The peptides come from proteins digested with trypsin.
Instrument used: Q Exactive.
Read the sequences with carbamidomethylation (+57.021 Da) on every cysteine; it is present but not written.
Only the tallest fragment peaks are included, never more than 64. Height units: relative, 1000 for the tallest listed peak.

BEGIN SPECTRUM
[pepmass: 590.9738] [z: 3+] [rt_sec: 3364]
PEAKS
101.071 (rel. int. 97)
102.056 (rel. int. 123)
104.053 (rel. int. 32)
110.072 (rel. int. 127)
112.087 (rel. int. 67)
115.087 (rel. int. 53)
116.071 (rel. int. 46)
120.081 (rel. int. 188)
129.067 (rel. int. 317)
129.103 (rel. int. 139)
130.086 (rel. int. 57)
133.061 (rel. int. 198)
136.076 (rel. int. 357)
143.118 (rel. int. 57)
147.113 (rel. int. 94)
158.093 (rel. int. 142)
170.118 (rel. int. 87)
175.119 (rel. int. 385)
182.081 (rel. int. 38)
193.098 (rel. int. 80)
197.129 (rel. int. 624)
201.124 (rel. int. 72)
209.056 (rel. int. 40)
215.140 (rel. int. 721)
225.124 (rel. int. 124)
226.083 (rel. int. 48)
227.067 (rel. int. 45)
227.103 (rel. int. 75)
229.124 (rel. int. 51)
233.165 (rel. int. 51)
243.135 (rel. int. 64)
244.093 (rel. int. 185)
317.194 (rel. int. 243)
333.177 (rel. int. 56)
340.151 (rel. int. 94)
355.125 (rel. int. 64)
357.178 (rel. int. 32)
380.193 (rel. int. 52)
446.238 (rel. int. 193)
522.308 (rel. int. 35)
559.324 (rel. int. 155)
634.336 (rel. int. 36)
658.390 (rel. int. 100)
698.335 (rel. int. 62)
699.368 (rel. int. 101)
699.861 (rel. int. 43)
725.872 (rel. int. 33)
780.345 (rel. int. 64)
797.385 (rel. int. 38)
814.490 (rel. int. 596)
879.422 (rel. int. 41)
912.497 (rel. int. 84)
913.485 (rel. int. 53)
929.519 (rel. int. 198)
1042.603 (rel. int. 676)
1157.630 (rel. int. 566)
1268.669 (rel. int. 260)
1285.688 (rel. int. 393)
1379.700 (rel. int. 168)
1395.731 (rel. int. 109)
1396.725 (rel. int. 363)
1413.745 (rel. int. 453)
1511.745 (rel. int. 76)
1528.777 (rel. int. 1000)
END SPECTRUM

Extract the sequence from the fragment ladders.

The precursor is at m/z 590.9738, its charge is 3+, and its neutral mass is 1769.900 Da.

Series: y; read from: C-terminus; start: water plus a proton (19.018):
y1 175.119: +156.101 = R
y3 317.194: +142.075 = a gap consistent with A + A
y4 446.238: +129.044 = E
y5 559.324: +113.086 = L/I
y6 658.390: +99.066 = V
y7 814.490: +156.100 = R
y8 929.519: +115.029 = D
y9 1042.603: +113.084 = L/I
y10 1157.630: +115.027 = D
y11 1285.688: +128.058 = Q
y12 1413.745: +128.057 = Q
y13 1528.777: +115.032 = D
From the end of the y ladder to the whole peptide (MH+): 242.13 = possibly E + L/I, or K + N (order not shown)

These singly charged ions give only part of the sequence: <242.13>DQQDLDRVLE<142.075>R. L stands for leucine or isoleucine, which have the same mass.

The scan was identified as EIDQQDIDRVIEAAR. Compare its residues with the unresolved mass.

Gap 242.13 -> EI (242.127)
Gap 142.075 -> AA (142.074)
The whole peptide comes to 1769.891 Da, against 1769.900 measured.

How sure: 99%
Fragment matches:
- 1528.777: y13+
- 215.140: a2+
- 1042.603: y9+
- 814.490: y7+
- 1157.630: y10+
- 1413.745: y12+
- 1285.688: y11+
- 175.119: y1+
- 1396.725: y12-NH3+
- 1268.669: y11-NH3+
- 317.194: y3+
- 929.519: y8+
- 446.238: y4+
- 244.093: internal-DQ
- 559.324: y5+
- 158.093: y1-NH3+
- 225.124: b2-H2O+
- 102.056: a1+
- 1395.731: y12-H2O+
- 658.390: y6+
- 101.071: immonium Q
- 340.151: b3-H2O+
- 912.497: y8-NH3+
- 1511.745: y13-NH3+
- 112.087: immonium R-NH3
- 243.135: b2+
- 357.178: internal-IDQ